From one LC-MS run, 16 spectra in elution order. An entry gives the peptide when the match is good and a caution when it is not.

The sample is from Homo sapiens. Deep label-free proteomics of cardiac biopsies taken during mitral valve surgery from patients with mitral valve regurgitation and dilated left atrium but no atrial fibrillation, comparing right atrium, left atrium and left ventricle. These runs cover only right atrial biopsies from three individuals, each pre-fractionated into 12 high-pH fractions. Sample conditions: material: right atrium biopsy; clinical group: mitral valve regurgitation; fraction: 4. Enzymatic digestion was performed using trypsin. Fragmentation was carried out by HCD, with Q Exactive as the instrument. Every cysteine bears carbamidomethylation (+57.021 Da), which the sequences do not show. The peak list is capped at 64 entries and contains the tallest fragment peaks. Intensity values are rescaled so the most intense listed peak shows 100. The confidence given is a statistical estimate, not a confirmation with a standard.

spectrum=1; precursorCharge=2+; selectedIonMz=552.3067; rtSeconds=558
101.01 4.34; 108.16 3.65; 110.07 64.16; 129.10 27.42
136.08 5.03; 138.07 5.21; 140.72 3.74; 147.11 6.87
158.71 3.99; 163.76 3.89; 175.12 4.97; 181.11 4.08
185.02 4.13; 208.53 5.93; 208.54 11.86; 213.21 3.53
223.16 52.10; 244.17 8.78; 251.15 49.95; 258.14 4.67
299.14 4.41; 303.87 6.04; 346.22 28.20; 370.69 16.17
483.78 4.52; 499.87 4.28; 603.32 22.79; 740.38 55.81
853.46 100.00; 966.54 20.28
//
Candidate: HLLHSVNQR (0.90)
Molecular formula: C47H78N18O13 | Theoretical neutral mass: 1102.5996 Da | Precursor mass error: -0.7 ppm | Matched intensity: 77% | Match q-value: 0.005
Annotated peaks:
110.07  imm H
175.12  y1
223.16  a2
251.15  b2
346.22  b3-H2O
370.69  y6^2+
483.78  y8^2+
603.32  y5
740.38  y6
853.46  y7
966.54  y8

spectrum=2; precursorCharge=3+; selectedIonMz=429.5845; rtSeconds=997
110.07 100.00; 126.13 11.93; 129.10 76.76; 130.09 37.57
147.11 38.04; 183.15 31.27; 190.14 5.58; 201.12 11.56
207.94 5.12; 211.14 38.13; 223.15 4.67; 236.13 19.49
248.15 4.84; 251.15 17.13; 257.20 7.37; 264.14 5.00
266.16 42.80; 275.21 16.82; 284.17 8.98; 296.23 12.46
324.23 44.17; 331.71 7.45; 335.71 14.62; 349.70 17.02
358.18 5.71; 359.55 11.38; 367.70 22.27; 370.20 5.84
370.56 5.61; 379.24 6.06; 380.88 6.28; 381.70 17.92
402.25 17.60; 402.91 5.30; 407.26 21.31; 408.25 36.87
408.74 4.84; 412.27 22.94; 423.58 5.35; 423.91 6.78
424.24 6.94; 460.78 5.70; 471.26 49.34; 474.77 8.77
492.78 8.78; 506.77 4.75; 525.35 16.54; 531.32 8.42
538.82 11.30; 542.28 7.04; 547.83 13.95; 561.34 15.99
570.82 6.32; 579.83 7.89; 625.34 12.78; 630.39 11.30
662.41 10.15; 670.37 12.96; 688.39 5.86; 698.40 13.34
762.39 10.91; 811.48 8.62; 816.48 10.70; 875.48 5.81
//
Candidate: EELPRHIKHK (0.30)
Annotated peaks:
110.07  imm H
129.10  y1-H2O
130.09  y1-NH3
147.11  y1
266.16  y2-H2O
284.17  y2
331.71  y5^2+
379.24  int. HIK
381.70  b6^2+
412.27  y3
423.58  parent-H2O^3+
423.91  parent-NH3^3+
424.24  parent-NH3^3+ 13C
525.35  y4
570.82  b9^2+
625.34  b5
662.41  y5
762.39  b6
875.48  b7

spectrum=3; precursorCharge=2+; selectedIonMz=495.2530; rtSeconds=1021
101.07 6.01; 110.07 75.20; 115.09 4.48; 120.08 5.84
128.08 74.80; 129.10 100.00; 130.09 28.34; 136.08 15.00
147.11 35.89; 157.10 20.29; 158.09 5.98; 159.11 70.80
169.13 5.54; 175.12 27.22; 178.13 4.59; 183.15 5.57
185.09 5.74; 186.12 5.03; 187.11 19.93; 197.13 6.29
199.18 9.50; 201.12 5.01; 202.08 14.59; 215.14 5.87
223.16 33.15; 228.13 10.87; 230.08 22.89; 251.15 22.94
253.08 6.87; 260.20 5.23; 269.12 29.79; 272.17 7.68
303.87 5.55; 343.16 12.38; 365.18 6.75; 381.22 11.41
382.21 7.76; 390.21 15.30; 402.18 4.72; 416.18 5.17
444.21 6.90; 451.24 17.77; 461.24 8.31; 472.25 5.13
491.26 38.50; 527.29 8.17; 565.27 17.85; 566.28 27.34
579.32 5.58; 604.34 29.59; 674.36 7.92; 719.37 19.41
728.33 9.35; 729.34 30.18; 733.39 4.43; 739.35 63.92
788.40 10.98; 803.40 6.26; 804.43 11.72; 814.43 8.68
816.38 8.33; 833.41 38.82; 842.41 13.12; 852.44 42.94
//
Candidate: HLCQLYR (0.55)
Annotated peaks:
101.07  imm Q
110.07  imm H
136.08  imm Y
158.09  y1-NH3
175.12  y1
223.16  a2
251.15  b2
402.18  int. LCQ
579.32  y4
739.35  y5
852.44  y6

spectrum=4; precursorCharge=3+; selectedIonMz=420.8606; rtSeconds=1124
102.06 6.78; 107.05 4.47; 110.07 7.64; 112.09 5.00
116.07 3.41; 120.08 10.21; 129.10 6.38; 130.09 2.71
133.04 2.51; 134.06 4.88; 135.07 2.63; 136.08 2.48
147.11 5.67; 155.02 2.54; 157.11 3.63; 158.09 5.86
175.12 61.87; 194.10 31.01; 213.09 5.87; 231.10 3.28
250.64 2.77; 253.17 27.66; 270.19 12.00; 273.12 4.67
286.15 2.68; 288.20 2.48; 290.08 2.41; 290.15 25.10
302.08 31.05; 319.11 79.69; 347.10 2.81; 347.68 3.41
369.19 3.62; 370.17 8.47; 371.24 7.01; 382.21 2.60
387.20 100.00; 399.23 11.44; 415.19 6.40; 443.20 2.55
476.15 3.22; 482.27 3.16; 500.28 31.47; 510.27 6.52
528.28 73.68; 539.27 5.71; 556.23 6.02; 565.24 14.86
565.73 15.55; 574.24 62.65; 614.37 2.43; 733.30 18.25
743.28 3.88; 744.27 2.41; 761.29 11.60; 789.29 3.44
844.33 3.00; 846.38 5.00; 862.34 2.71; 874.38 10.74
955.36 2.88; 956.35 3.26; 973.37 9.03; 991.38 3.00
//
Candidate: unidentified

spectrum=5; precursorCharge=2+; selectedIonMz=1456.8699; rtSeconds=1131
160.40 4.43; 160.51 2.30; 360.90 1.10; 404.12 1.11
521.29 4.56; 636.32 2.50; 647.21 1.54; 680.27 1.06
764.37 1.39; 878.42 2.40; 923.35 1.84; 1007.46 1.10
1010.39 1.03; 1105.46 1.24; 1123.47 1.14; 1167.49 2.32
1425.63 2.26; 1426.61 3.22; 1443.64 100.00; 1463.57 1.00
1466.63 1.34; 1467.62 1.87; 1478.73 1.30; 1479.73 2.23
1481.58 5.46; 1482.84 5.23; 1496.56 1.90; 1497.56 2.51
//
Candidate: not identified

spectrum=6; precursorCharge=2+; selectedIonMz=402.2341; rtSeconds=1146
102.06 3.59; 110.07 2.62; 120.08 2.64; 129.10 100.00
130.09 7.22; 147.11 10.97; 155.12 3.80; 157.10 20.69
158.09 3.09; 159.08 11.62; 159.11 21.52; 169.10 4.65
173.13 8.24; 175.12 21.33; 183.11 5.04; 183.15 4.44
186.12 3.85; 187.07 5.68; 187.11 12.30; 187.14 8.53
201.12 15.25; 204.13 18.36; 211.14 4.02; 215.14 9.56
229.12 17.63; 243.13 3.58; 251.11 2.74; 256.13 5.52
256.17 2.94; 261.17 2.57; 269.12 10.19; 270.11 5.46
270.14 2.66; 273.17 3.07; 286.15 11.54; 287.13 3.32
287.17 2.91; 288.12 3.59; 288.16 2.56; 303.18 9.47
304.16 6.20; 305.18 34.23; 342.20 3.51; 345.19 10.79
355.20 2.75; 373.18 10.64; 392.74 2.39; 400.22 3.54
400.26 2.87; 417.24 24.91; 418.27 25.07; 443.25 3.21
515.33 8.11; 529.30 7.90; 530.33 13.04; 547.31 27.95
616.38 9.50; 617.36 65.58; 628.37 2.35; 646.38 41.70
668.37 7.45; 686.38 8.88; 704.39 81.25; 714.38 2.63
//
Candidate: VSSLIER (0.98)
Molecular formula: C34H62N10O12 | Theoretical neutral mass: 802.4549 Da | Precursor mass error: -1.5 ppm | Matched intensity: 37% | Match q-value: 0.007
Annotated peaks:
102.06  imm E
158.09  y1-NH3
159.11  a2
169.10  b2-H2O
175.12  y1
187.11  b2
256.13  b3-H2O
270.14  int. SSL-H2O
286.15  y2-H2O
287.13  y2-NH3
288.16  int. SSL
304.16  y2
400.22  y3-NH3
417.24  y3
443.25  int. SLIE
530.33  y4
617.36  y5
686.38  y6-H2O
704.39  y6

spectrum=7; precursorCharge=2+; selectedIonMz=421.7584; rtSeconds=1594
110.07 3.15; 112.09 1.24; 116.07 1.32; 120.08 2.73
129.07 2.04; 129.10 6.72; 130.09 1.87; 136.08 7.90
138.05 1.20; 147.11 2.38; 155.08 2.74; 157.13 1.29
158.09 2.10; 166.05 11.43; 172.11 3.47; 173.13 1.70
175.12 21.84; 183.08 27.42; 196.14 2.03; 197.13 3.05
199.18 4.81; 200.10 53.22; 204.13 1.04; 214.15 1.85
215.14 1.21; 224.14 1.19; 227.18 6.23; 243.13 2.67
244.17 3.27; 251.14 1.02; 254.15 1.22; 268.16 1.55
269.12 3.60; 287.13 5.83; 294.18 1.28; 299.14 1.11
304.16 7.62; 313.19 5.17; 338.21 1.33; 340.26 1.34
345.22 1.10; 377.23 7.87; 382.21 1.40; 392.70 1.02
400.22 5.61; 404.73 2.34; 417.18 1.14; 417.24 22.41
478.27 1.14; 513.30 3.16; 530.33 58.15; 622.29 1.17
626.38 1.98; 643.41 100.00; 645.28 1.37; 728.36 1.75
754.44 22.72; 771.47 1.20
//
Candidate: AQILLER (0.85); or AQLLLER (0.10)
Mass alone cannot separate the I and L versions.
Molecular formula: C37H67N11O11 | Theoretical neutral mass: 841.5022 Da | Precursor mass error: +0.1 ppm | Matched intensity: 82% | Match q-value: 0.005
Annotated peaks (best match):
112.09  imm R-NH3
158.09  y1-NH3
172.11  a2
175.12  y1
183.08  b2-NH3
199.18  int. IL-CO
200.10  b2
215.14  int. LE-CO
227.18  int. IL
243.13  int. LE
287.13  y2-NH3
304.16  y2
313.19  b3
340.26  int. ILL
377.23  y6-H2O^2+
400.22  y3-NH3
417.24  y3
513.30  y4-NH3
530.33  y4
626.38  y5-NH3
643.41  y5
754.44  y6-NH3
771.47  y6

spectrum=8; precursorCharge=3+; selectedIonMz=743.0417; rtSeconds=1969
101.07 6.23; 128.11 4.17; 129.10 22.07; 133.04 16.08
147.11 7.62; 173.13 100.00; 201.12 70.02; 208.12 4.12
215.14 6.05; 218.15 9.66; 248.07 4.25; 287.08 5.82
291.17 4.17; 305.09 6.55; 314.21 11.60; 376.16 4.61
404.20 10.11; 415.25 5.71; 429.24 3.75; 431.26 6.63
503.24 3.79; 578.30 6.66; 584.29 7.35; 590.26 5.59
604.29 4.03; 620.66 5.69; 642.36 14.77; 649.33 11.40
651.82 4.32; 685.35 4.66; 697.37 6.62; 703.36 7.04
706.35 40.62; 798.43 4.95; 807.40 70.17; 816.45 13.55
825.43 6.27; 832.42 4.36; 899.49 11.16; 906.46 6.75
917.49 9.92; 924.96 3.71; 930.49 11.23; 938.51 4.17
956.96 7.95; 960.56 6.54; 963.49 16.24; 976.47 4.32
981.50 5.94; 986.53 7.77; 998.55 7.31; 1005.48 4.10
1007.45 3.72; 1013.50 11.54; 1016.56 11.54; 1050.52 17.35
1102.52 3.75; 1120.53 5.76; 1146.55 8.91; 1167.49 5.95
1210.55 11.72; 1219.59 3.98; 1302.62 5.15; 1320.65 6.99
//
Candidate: unknown
Some peaks fit a peptide that may have been co-isolated: TVLTGTKDTVCSGVTGAM[Oxidation]NVAK (3+), giving y1 147.11, b2 201.12, y2 218.15, b3 314.21, b4 415.25, y4 431.26, y5 578.30, y6 649.33, y7 706.35, y8 807.40, b8 816.45, b9 917.49, y10 963.49, b10 1016.56, y11 1050.52, y12 1210.55, b13 1320.65

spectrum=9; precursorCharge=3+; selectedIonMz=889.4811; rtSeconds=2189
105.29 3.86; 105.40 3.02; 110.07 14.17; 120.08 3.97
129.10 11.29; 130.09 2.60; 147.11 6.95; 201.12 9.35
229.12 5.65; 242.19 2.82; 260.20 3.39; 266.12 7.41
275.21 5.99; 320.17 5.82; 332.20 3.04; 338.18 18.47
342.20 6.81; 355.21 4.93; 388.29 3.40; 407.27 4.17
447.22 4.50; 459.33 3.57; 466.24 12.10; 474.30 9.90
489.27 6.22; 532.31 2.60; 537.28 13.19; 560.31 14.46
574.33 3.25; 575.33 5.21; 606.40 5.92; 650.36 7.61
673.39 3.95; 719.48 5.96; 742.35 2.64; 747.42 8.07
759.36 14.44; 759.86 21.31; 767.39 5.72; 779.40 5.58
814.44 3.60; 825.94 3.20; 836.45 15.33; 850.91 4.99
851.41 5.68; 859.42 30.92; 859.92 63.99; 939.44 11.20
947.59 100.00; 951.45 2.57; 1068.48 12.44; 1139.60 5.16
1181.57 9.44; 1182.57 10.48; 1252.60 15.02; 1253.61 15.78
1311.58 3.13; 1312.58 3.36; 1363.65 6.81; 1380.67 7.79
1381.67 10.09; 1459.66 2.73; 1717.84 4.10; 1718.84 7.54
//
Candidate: none found

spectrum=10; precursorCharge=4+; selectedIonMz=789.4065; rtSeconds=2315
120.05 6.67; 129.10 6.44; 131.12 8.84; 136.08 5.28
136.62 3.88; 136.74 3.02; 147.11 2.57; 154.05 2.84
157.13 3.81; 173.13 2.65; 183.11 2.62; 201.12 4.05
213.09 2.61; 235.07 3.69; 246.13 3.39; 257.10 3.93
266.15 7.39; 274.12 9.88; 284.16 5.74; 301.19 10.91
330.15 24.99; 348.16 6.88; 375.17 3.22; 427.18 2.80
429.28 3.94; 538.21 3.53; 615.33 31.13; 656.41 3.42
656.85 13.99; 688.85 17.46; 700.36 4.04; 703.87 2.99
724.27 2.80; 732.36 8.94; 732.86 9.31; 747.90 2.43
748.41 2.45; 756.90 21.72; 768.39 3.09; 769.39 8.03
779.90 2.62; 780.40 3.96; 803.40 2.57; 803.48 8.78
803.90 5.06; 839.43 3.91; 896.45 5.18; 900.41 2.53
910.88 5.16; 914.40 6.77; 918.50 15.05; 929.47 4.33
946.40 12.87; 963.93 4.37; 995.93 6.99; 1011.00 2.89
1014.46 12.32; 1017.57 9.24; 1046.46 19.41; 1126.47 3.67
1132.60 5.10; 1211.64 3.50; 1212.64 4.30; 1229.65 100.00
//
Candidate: unknown

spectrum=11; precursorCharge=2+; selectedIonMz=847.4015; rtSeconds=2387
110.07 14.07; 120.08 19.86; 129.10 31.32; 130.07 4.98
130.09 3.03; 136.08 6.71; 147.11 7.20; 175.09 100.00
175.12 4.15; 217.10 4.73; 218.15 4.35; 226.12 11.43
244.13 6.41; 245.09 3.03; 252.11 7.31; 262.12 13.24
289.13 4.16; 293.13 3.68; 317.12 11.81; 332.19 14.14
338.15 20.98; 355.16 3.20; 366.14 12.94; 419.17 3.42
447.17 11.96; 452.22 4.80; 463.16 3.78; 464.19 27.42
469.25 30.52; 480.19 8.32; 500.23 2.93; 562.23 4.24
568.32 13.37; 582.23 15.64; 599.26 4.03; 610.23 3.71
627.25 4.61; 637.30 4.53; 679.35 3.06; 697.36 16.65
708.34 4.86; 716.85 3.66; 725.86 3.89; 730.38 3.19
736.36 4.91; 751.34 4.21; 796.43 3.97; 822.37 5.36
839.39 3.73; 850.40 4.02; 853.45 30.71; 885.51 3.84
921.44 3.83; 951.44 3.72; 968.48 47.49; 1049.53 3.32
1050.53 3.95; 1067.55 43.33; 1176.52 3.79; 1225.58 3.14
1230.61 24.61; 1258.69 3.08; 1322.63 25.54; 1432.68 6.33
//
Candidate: no reliable match

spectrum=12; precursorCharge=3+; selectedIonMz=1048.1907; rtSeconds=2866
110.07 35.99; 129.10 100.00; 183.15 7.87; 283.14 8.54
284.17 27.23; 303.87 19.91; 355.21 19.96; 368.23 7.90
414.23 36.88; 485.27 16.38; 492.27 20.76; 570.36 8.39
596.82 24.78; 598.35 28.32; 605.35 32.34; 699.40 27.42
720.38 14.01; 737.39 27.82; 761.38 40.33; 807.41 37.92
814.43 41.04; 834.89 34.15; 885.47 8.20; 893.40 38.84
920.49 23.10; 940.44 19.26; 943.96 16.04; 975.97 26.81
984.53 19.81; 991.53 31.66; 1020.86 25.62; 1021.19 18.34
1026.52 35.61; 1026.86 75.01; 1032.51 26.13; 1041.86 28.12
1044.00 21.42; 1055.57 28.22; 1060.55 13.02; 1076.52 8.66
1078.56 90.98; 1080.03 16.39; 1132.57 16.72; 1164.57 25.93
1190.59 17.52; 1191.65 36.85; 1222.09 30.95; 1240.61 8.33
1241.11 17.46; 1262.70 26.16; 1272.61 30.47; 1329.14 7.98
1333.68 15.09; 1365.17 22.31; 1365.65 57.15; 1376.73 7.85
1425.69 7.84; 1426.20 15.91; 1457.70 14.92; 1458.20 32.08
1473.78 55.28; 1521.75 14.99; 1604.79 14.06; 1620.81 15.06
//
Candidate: not identified

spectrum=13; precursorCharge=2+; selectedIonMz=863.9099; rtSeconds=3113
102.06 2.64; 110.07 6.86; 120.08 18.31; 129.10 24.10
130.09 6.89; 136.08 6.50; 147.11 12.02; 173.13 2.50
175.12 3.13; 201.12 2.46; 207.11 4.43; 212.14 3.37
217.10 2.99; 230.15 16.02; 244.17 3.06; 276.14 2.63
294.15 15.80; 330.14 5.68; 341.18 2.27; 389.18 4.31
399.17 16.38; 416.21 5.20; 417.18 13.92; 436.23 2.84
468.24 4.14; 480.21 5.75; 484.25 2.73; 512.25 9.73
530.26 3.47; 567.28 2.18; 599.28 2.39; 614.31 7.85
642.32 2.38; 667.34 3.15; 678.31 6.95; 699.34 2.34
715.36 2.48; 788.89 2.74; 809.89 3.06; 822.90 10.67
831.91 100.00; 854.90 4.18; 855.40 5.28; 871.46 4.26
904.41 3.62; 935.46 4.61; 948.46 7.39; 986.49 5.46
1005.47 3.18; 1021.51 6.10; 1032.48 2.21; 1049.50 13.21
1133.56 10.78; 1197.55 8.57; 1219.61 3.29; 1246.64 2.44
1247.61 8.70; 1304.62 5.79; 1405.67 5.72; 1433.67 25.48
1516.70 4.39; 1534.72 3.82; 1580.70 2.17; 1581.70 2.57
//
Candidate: no confident match

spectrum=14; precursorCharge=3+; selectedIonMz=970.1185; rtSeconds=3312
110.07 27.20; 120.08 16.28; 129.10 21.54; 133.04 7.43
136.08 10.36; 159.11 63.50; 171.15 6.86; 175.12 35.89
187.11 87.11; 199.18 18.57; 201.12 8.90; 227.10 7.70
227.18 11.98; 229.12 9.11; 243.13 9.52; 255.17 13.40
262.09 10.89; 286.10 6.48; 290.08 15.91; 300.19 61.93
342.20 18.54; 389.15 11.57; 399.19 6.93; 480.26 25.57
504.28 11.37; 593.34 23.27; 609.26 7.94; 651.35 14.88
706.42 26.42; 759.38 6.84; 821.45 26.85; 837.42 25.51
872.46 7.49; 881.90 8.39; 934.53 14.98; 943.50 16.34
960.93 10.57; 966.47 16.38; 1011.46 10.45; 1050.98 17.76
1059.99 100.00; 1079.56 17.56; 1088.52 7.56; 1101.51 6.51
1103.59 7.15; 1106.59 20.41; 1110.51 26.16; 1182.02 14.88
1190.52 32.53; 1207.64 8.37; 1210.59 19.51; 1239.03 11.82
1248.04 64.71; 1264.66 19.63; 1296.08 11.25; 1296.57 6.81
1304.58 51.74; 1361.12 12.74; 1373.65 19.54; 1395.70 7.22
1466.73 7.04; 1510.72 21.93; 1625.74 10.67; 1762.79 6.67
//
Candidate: no peptide assigned

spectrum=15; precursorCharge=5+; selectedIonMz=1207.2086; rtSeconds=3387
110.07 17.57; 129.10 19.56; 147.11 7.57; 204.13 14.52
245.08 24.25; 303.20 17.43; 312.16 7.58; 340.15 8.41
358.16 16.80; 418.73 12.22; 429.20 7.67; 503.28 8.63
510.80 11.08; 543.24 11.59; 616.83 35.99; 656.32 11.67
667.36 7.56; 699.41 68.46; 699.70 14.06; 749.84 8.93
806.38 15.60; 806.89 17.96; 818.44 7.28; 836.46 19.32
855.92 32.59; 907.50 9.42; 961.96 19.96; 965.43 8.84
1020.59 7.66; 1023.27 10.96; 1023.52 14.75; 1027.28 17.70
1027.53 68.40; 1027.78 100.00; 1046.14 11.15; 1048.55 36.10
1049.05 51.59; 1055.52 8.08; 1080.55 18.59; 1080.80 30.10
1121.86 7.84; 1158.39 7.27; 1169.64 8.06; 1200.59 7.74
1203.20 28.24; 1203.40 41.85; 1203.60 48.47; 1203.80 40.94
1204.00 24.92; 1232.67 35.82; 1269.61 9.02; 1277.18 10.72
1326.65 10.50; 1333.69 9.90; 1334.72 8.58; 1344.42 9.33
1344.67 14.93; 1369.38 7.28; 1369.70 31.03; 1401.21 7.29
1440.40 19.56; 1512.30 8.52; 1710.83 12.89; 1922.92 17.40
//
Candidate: no confident match

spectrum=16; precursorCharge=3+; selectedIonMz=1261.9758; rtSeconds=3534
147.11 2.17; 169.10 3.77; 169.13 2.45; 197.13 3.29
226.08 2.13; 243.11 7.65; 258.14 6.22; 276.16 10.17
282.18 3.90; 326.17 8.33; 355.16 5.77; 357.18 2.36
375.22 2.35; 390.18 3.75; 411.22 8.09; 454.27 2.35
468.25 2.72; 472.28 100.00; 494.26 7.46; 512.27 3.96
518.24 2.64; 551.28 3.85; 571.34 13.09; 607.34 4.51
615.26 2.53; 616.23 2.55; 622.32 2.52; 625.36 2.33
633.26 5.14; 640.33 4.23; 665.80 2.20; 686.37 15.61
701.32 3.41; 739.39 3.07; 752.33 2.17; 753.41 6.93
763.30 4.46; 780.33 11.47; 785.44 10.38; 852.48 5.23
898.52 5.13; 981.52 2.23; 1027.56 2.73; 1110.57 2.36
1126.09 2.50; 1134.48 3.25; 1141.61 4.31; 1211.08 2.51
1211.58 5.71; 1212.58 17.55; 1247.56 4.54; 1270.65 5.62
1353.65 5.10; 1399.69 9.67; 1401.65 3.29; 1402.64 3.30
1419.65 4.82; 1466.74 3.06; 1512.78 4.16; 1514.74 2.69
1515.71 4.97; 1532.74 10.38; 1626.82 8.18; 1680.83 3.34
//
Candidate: no reliable match